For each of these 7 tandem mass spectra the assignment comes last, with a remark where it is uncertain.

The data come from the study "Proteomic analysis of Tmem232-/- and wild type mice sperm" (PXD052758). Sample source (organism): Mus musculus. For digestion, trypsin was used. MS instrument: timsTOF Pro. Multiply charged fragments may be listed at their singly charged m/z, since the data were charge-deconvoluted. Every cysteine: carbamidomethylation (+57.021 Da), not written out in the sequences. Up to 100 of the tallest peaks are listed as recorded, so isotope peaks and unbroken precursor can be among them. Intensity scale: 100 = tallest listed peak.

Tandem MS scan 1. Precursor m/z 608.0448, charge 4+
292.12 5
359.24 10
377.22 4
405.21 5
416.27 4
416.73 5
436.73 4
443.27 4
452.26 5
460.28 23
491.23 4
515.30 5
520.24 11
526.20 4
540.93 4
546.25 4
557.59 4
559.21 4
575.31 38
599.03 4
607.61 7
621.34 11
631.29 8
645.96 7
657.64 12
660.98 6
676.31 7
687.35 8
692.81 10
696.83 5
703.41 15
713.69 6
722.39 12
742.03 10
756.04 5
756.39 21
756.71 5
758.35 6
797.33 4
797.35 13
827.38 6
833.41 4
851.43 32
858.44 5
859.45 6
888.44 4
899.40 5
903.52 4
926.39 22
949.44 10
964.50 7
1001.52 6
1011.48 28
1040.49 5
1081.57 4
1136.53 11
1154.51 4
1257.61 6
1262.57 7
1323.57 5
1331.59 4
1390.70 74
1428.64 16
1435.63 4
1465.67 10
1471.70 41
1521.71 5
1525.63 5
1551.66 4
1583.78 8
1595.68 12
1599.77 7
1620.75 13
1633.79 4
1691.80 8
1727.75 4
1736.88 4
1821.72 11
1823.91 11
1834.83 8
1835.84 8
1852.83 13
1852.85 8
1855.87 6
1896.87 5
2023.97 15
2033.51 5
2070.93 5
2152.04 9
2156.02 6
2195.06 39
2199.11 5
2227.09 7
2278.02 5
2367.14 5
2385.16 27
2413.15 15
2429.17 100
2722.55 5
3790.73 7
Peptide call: YAGLKPEELPTCESLKDTIAR, carrying a calcium ion in place of two protons (+37.947 Da) at an undetermined site
Confidence: highly likely
Marked peaks: 292.12 is b3 | 359.24 is y3 | 377.22 is a4 | 405.21 is b4 | 452.26 is y8²⁺ | 460.28 is y4 | 515.30 is b5-H2O | 520.24 is b9²⁺ | 575.31 is y5 | 687.35 is y12-NH3²⁺ | 703.41 is y6 | 756.04 is y20³⁺ | 797.35 is b7 | 903.52 is y8 | 926.39 is b8 | 1136.53 is b10 | 1390.70 is y12 | 1595.68 is b14-H2O | 1896.87 is y16 | 2070.93 is b18 | 2195.06 is y19

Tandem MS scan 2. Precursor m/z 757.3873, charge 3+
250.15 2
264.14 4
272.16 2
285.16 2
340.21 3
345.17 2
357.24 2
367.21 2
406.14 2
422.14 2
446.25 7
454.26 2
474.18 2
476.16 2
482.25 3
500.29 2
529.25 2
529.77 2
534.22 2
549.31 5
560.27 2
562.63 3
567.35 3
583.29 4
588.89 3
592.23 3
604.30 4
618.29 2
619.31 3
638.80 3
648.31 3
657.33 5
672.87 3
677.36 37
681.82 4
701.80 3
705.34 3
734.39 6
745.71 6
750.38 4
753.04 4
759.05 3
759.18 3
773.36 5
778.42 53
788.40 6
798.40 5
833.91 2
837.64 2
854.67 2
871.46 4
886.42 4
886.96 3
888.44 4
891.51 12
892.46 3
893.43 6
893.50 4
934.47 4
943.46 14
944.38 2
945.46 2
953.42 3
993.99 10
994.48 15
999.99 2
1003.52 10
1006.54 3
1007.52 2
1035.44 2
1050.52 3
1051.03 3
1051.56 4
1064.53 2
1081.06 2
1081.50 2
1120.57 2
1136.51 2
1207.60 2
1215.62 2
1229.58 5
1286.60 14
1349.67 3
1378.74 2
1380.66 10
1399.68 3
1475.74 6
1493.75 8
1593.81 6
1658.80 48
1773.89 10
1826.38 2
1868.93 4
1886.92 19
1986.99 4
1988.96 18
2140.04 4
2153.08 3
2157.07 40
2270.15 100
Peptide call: none found

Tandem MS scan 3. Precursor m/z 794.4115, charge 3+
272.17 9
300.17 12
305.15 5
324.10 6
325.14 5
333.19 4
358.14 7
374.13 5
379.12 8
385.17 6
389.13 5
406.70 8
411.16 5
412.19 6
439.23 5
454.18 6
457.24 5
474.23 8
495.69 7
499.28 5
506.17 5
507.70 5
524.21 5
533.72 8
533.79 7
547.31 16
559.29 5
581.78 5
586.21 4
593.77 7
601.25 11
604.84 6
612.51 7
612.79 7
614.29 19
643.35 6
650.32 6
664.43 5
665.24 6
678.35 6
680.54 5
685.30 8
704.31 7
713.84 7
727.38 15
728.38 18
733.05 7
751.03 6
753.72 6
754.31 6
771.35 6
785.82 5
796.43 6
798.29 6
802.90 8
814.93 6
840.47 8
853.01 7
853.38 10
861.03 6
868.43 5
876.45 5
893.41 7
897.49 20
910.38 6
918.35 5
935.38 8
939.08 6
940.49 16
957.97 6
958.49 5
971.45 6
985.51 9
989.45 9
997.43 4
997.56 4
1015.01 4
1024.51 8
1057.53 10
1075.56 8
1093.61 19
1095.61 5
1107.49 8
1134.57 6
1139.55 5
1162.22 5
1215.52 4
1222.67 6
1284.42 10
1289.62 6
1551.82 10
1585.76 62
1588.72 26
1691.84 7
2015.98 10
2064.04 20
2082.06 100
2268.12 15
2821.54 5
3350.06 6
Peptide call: IWN[Deamidated]SSLQSNKEPVGILTSNHR
Confidence: highly likely
Marked peaks: 272.17 is a2 | 300.17 is b2 | 547.31 is y10²⁺ | 614.29 is y5 | 727.38 is y6 | 840.47 is y7 | 897.49 is y8 | 940.49 is y17²⁺ | 1093.61 is y10 | 1134.57 is y20²⁺ | 1222.67 is y11 | 1551.82 is y14 | 2064.04 is y19-H2O | 2082.06 is y19 | 2268.12 is y20

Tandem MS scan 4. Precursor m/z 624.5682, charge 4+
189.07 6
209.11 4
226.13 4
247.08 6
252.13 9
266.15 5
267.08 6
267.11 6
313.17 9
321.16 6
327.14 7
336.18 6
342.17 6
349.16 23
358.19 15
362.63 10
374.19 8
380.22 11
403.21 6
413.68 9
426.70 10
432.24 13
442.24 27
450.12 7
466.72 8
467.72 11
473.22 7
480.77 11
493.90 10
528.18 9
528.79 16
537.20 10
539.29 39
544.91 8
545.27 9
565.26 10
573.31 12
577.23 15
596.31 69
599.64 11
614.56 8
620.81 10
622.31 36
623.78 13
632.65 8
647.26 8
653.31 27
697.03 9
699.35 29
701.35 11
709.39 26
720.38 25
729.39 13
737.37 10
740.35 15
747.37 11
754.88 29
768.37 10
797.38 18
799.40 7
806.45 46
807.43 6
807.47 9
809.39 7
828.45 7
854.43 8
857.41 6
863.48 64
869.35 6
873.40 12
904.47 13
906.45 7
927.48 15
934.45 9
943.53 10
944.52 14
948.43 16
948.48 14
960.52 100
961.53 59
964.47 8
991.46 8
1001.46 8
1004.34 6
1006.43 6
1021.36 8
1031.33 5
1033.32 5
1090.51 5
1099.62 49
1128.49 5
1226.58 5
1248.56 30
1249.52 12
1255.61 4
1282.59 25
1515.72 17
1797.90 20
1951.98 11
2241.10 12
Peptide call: GPVGPHGPPGKDGTSGHPGPIGPP[Oxidation]GPR
Confidence: less likely
Marked peaks: 349.16 is int. GPHG | 432.24 is y9²⁺ | 442.24 is y4 | 480.77 is y10²⁺ | 539.29 is y5 | 545.27 is b6 | 596.31 is y6 | 599.64 is y19³⁺ | 699.35 is b8 | 709.39 is y7 | 768.37 is b17²⁺ | 806.45 is y8 | 863.48 is y9 | 960.52 is y10 | 961.53 is y10 isotope

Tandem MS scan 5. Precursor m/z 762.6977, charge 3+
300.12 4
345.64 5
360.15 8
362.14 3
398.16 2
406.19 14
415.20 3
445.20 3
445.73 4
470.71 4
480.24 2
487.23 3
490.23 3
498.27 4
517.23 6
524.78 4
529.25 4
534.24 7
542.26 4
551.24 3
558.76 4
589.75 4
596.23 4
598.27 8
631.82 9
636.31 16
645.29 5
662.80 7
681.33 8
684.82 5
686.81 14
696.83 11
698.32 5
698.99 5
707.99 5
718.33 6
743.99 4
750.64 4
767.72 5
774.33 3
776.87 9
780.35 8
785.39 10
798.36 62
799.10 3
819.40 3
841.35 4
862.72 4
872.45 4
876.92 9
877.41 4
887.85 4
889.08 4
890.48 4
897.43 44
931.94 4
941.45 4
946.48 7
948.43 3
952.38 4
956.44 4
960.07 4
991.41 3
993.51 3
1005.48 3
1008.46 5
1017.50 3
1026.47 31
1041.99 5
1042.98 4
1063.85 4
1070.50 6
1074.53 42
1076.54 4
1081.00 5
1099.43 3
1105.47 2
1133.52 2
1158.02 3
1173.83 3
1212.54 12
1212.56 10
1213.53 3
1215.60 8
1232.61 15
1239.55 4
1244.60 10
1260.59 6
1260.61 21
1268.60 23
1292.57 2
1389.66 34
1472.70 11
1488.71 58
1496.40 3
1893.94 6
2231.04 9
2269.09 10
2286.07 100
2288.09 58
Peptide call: KRPDFASSGQWEVYTQSN[Deamidated]GK
Confidence: highly likely
Marked peaks: 360.15 is int. SSGQ | 406.19 is y4 | 415.20 is int. WEV | 517.23 is y5-NH3 | 529.25 is b10-NH3²⁺ | 534.24 is y5 | 598.27 is y10-NH3²⁺ | 686.81 is b12-NH3²⁺ | 780.35 is y7-H2O | 785.39 is b7-NH3 | 798.36 is y7 | 876.92 is b15²⁺ | 897.43 is y8 | 931.94 is b16-H2O²⁺ | 946.48 is b9 | 1008.46 is y9-H2O | 1026.47 is y9 | 1041.99 is b18²⁺ | 1070.50 is b19²⁺ | 1074.53 is b10 | 1212.56 is y10 | 1232.61 is a11 | 1260.61 is b11 | 1389.66 is b12 | 1488.71 is b13 | 2286.07 is prec

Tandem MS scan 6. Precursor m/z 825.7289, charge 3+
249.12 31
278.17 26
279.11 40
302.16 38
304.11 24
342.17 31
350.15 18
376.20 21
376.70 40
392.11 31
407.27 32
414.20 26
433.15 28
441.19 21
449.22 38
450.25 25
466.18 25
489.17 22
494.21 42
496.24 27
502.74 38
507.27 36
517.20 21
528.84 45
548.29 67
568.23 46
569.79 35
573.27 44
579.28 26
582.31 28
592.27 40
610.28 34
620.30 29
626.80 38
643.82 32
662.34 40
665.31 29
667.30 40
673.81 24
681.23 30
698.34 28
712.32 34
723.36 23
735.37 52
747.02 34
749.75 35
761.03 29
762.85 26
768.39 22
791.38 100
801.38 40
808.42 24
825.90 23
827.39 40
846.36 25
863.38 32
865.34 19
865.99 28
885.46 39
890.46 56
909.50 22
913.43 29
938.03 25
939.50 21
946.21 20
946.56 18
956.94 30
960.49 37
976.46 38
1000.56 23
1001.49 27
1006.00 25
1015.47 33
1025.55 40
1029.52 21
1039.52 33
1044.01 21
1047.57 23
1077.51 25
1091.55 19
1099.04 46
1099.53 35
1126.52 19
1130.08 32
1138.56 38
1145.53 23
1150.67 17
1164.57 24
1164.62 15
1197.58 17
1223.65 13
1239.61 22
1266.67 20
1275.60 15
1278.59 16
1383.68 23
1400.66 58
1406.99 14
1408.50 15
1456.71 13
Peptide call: FMIGNGENLVDFTFVENVVHGH
Confidence: almost certain
Marked peaks: 279.11 is b2 | 414.20 is int. GENL | 449.22 is b4 | 450.25 is int. NVVH | 548.29 is y5 | 569.79 is y10²⁺ | 620.30 is b6 | 662.34 is y6 | 791.38 is y7 | 846.36 is b8-NH3 | 863.38 is b8 | 890.46 is y8 | 956.94 is y17²⁺ | 976.46 is b9 | 1099.04 is y20²⁺ | 1138.56 is y10 | 1164.57 is y21²⁺ | 1400.66 is y12

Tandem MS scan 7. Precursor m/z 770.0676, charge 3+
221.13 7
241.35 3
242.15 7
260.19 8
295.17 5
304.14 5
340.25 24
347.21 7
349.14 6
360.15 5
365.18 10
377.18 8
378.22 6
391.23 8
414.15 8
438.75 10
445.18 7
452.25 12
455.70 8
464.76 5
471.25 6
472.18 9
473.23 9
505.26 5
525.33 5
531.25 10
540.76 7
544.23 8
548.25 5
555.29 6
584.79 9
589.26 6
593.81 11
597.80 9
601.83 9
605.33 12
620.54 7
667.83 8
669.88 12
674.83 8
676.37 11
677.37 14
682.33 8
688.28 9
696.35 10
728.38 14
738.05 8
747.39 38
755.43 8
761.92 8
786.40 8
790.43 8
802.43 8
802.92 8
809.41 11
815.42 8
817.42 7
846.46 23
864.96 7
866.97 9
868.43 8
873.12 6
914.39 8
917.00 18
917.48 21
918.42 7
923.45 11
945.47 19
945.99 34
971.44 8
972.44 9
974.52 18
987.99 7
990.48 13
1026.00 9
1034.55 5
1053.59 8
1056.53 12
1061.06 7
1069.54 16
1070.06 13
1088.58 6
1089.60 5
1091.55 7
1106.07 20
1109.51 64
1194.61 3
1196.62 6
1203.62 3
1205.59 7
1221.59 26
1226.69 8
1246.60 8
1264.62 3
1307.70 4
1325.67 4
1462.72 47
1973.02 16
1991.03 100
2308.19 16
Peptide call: VAFTGSTEVGHLIQVAAGSSNLK with a sodium ion in place of a proton (+21.982 Da); the site is not settled
Confidence: about even
Marked peaks: 242.15 is int. VAA | 260.19 is y2 | 377.18 is int. AFTG | 605.33 is y6 | 667.83 is b13²⁺ | 676.37 is y7 | 747.39 is y8 | 846.46 is y9 | 864.96 is y17-NH3²⁺ | 945.47 is y19²⁺ | 971.44 is b10 | 972.44 is b10 isotope | 974.52 is y10 | 1069.54 is y21²⁺ | 1221.59 is b12 | 1462.72 is b14 | 1973.02 is y20-H2O | 1991.03 is y20 | 2308.19 is prec